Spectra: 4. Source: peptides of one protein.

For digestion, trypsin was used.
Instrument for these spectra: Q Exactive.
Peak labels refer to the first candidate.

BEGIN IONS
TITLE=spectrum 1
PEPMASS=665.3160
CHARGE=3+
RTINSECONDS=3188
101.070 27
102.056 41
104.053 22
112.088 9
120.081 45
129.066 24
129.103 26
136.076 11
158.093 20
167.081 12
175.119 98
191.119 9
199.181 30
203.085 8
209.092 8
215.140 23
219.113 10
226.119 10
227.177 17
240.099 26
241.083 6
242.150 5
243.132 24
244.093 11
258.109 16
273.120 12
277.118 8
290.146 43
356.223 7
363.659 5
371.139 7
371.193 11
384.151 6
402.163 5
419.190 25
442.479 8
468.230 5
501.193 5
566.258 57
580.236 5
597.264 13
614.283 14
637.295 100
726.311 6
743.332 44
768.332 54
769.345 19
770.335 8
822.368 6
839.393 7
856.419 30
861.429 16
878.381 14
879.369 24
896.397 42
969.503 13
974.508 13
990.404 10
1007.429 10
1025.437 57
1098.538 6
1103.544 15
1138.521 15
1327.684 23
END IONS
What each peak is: y1 = 175.119, y2 = 290.146, y3 = 419.190, y4 = 566.258, y5 = 637.295, y6 = 768.332, y7 = 896.397, y8 = 1025.437, y9 = 1138.521, b6 = 743.332, b7 = 856.419, b8 = 969.503, b9 = 1098.538, y1-NH3 = 158.093, y2-NH3 = 273.120, y3-NH3 = 402.163, y7-H2O = 878.381, y7-NH3 = 879.369, y8-H2O = 1007.429, b2-NH3 = 226.119, b5-NH3 = 597.264, b6-NH3 = 726.311, b6-NH3²⁺ = 363.659, b7-NH3 = 839.393, internal AF-CO = 191.119, internal LL-CO = 199.181, internal MA = 203.085, internal EL-CO = 215.140, internal AF = 219.113, internal LL = 227.177, internal EQ-H2O = 240.099, internal EL = 243.132, internal NE = 244.093, internal EQ = 258.109, internal FE = 277.118, internal QEL = 371.193, internal NEQE = 501.193, Imm-Q = 101.070, Imm-E = 102.056, Imm-M = 104.053, Imm-R-NH3 = 112.088, Imm-F = 120.081
Peptide candidates:
- NKNEQELLEQMAFEDR	0.98

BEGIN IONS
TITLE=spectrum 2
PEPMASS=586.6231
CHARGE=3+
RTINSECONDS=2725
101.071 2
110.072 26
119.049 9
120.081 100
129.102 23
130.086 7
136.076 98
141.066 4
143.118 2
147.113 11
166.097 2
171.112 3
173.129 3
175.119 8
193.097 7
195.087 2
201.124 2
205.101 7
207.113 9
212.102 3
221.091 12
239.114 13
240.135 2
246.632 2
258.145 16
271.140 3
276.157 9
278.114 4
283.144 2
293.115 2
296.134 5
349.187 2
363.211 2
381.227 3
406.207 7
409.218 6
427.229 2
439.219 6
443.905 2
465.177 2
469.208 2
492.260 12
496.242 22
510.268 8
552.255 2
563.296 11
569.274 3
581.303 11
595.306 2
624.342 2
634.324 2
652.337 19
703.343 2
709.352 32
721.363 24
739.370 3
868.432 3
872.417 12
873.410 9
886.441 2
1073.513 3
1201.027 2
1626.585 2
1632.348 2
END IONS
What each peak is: y1 = 147.113, y2 = 276.157, y3 = 439.219, y4 = 496.242, y5 = 595.306, y7 = 709.352, y8 = 872.417, b2 = 239.114, b3 = 296.134, b4 = 409.218, b5 = 510.268, b6 = 581.303, b7 = 652.337, b8 = 739.370, b9 = 886.441, y1-H2O = 129.102, y1-NH3 = 130.086, y2-H2O = 258.145, b5-H2O = 492.260, b5-H2O²⁺ = 246.632, b6-H2O = 563.296, b7-H2O = 634.324, b8-H2O = 721.363, b9-H2O = 868.432, a4 = 381.227, a7 = 624.342, internal GI-CO = 143.118, internal GI = 171.112, internal YG-CO = 193.097, internal YG = 221.091, internal GGVG = 271.140, internal YGG = 278.114, internal YE = 293.115, internal ASFY = 469.208, Imm-H = 110.072, Imm-F = 120.081, Imm-Y = 136.076
Peptide candidates:
- HTGITAASFYGGVGYEK	0.99

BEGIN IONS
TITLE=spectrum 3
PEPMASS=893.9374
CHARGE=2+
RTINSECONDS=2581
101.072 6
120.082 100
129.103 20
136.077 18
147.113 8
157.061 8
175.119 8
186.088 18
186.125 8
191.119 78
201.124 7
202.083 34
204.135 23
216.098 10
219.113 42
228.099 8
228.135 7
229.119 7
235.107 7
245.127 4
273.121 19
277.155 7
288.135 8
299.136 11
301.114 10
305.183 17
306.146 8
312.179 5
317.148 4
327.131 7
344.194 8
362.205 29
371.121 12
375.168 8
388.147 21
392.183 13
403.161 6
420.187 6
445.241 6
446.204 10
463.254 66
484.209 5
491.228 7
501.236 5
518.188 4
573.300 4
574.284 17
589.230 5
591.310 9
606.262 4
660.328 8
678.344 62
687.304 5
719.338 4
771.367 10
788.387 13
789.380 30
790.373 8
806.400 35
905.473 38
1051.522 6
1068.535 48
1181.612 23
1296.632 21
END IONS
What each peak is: y1 = 147.113, y2 = 204.135, y3 = 305.183, y4 = 362.205, y5 = 463.254, y6 = 591.310, y7 = 678.344, y8 = 806.400, y9 = 905.473, y10 = 1068.535, y11 = 1181.612, y12 = 1296.632, b2 = 219.113, b3 = 306.146, b4 = 420.187, b5 = 491.228, b6 = 606.262, b7 = 719.338, y1-H2O = 129.103, y2-H2O = 186.125, y4-H2O = 344.194, y5-H2O = 445.241, y6-H2O = 573.300, y6-NH3 = 574.284, y7-H2O = 660.328, y8-H2O = 788.387, y8-NH3 = 789.380, y10-NH3 = 1051.522, b3-H2O = 288.135, b4-NH3 = 403.161, b6-NH3 = 589.230, a2 = 191.119, internal NA = 186.088, internal DL-CO = 201.124, internal SN = 202.083, internal QS = 216.098, internal VQ = 228.135, internal DL = 229.119, internal FS = 235.107, internal SNA = 273.121, internal LY = 277.155, internal SQT-H2O = 299.136, internal NAD = 301.114, internal SQT = 317.148, internal SNAD = 388.147, internal DLY = 392.183, Imm-Q = 101.072, Imm-F = 120.082, Imm-Y = 136.077
Peptide candidates:
- AFSNADLYVQSQTGTGK	0.99

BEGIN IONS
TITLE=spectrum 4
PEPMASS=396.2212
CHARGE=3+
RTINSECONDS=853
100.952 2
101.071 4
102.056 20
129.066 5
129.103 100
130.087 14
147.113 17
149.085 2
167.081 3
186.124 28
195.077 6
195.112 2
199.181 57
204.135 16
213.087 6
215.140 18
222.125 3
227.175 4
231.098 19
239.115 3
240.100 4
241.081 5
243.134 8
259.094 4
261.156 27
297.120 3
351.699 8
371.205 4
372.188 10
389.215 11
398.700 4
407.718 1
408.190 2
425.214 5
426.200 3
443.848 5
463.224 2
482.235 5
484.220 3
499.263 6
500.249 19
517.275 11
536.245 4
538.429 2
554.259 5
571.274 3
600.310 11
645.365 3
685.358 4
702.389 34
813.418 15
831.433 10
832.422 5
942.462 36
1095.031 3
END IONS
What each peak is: y1 = 147.113, y2 = 204.135, y3 = 261.156, y4 = 389.215, y4²⁺ = 195.112, y5 = 517.275, y6 = 645.365, y7 = 702.389, y7²⁺ = 351.699, y8 = 831.433, b2 = 227.175, y1-H2O = 129.103, y1-NH3 = 130.087, y2-H2O = 186.124, y4-H2O = 371.205, y4-NH3 = 372.188, y5-NH3 = 500.249, y7-NH3 = 685.358, y8-H2O = 813.418, y9-H2O = 942.462, a2 = 199.181, internal IE-CO = 215.140, internal EE-CO = 231.098, internal EE-H2O = 241.081, internal IE = 243.134, internal EE = 259.094, Imm-Q = 101.071, Imm-E = 102.056
Peptide candidates:
- IIEEGKQQGGK	0.99

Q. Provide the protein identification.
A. ATP-dependent RNA helicase RhlB (Modular protein) (FUT82_12175, A0A0B7GRH9, Treponema phagedenis).

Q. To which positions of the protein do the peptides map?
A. AFSNADLYVQSQTGTGK (35-51), HTGITAASFYGGVGYEK (97-113), NKNEQELLEQMAFEDR (434-449), IIEEGKQQGGK (518-528).

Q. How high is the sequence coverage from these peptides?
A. Together they cover 61 out of 539 residues (11%).